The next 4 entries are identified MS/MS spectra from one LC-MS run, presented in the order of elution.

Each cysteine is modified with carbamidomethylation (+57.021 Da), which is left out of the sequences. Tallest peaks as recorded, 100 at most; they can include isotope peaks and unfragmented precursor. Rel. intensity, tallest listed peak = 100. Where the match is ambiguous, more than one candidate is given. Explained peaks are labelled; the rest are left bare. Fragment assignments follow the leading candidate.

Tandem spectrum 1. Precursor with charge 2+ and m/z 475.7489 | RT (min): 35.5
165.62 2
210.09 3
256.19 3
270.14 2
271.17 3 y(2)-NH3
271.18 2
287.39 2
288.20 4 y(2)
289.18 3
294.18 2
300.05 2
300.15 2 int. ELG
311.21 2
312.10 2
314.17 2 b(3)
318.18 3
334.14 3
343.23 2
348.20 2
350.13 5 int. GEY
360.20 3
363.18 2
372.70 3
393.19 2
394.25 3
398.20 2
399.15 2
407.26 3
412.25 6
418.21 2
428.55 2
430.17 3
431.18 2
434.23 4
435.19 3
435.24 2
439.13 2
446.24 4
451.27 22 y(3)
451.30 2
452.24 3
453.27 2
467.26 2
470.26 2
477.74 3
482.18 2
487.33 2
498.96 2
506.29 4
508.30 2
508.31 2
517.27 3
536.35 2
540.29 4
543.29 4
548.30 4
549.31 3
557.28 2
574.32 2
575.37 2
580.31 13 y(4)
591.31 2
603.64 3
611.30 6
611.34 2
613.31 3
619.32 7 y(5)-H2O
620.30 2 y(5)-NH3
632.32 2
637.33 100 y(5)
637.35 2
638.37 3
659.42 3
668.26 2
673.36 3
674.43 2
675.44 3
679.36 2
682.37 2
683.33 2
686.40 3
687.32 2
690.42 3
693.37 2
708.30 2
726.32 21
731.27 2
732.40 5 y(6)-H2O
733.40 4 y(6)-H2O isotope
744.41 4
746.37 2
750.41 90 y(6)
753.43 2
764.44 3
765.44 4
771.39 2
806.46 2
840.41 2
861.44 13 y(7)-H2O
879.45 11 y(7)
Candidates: {"AELGEYIR": "99%"}
Chemical formula: C42H67N11O14
Theoretical neutral mass: 949.4869 Da
Order not shown by the fragments: I7-R8

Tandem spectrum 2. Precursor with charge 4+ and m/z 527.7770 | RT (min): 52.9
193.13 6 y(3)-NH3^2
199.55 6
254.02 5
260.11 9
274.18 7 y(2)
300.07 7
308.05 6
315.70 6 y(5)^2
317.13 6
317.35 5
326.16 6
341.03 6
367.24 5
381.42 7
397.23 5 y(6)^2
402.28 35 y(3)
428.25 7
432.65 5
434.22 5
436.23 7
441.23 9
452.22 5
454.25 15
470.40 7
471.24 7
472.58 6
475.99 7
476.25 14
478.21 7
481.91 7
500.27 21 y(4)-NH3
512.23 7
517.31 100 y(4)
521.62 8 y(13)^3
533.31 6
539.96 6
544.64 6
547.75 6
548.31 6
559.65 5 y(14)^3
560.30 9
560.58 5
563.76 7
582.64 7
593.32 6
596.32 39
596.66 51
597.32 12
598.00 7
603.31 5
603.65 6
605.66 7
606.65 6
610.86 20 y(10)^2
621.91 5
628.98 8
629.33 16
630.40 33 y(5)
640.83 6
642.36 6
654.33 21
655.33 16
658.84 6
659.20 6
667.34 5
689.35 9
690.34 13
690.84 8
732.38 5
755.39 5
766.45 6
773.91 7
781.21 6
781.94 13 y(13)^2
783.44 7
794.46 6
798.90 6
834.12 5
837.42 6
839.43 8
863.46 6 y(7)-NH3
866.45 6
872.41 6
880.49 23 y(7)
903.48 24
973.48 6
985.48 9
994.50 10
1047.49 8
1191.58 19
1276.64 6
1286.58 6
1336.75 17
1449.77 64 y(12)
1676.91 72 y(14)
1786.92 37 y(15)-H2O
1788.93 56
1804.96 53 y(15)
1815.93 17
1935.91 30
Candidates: {"ATMQNLNDRLASYLDKVR": "99%"}
Chemical formula: C89H150N28O29S
Theoretical neutral mass: 2107.0844 Da
Order not shown by the fragments: A1-M3, N7-D8, R9-A11, V17-R18

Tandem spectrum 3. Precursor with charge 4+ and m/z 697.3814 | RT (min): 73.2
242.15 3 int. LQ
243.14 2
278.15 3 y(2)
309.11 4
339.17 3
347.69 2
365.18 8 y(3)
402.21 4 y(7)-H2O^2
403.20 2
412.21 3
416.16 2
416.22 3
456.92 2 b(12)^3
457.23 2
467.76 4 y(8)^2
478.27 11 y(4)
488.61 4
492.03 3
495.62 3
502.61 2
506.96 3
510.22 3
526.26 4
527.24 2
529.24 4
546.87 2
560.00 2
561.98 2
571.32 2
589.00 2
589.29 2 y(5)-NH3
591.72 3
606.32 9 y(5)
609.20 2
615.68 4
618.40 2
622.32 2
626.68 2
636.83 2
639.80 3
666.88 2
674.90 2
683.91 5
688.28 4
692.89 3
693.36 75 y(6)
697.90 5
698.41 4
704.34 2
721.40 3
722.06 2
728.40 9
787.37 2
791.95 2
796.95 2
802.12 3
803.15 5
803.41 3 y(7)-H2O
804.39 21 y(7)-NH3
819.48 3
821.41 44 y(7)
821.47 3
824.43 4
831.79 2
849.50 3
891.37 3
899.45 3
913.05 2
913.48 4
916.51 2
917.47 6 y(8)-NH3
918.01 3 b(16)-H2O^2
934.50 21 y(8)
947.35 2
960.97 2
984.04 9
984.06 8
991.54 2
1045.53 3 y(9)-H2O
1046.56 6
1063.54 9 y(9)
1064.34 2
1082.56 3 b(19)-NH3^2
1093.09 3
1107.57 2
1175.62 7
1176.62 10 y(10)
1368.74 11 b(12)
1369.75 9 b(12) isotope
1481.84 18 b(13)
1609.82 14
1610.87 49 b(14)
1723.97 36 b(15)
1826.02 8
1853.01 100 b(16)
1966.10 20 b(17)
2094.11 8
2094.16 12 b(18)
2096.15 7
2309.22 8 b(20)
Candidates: {"SEVTELRRVLQGLEIELQSQLSMK": "90%"}
Chemical formula: C119H208N34O40S
Theoretical neutral mass: 2785.5008 Da
Order not shown by the fragments: S1-G12, M23-K24

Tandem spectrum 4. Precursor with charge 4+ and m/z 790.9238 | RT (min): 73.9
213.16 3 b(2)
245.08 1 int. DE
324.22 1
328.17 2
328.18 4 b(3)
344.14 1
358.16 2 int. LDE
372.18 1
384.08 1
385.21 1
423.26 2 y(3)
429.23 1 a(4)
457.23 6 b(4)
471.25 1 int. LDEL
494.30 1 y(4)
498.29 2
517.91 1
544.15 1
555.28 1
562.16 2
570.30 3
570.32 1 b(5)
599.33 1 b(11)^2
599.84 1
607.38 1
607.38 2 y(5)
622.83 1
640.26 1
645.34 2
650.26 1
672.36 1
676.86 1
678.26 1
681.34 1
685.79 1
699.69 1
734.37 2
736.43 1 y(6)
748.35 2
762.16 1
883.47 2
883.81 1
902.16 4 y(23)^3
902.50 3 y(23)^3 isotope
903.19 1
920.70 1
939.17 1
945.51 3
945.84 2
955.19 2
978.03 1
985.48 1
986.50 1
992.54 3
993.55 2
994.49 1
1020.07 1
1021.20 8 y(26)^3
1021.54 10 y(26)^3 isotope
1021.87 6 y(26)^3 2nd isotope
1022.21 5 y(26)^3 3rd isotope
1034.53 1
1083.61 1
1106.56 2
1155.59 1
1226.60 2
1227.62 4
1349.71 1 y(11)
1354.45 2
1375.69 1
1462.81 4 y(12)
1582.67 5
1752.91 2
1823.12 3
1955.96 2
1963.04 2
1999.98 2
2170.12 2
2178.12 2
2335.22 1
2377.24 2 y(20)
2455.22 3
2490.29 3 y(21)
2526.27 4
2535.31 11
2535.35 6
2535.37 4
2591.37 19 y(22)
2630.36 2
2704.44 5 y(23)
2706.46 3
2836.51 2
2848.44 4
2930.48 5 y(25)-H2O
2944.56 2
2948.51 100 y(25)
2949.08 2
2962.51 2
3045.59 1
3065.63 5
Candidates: {"VLDELTLARADLEMQIENLKEELAYLK": "99%"}
Chemical formula: C140H234N34O46S
Theoretical neutral mass: 3159.6737 Da
Order not shown by the fragments: A8-D11, L12-Q15, E17-E21, Y25-K27

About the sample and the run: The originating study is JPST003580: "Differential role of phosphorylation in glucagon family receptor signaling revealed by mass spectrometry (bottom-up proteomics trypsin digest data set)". organism=Homo sapiens. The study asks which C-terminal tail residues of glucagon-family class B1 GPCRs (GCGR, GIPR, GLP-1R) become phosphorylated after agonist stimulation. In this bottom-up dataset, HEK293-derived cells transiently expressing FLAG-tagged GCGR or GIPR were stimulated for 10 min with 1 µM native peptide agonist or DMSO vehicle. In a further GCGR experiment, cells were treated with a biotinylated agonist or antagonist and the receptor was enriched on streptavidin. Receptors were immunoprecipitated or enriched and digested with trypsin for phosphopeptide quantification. Experimental condition: strain: FreeStyle 293-F; material: cells; treatment: vehicle (DMSO); time: 10 min. The enzyme used for digestion was trypsin.